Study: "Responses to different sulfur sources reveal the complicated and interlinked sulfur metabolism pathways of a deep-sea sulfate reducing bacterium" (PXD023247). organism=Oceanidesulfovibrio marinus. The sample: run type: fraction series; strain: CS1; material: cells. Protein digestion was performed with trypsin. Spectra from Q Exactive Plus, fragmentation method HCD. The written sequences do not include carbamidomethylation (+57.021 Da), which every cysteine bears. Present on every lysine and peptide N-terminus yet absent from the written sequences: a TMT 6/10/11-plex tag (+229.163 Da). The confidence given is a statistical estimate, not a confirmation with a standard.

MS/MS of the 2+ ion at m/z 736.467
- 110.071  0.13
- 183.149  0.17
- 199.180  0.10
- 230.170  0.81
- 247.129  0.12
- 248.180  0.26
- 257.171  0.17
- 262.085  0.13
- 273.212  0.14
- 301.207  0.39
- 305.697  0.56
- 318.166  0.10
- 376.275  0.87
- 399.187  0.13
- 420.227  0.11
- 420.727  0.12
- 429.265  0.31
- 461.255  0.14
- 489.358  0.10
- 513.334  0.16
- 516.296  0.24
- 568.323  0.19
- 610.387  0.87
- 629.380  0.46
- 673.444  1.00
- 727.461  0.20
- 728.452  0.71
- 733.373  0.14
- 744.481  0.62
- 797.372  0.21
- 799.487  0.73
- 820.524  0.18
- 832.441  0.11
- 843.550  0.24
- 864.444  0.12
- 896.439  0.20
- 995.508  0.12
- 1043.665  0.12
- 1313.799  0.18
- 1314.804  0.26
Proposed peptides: {"AQSLVAPSLK": 0.99}
PTMs: only the fixed ones
Elemental formula: C61[13C]8H120N14[15N]2O18
Calculated mass: 1470.9176 Da
Share of listed intensity explained: 60%
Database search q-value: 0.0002
Precursor neutral mass: 1470.919 Da
Fragment annotation: 230.170 is intact tag, 273.212 is a1, 301.207 is b1, 376.275 is y1, 429.265 is b2, 489.358 is y2, 513.334 is y8-18^2, 516.296 is b3, 629.380 is b4, 673.444 is y4, 727.461 is prec-18^2, 728.452 is b5, 744.481 is y5, 799.487 is b6, 843.550 is y6, 1043.665 is y8
Likely interfering peptide: M[+15.9949]SAFDVVM[+15.9949]NEPIPHK (3+), giving 610.387 is y3, 797.372 is b5, 820.524 is y5, 896.439 is b6, 995.508 is b7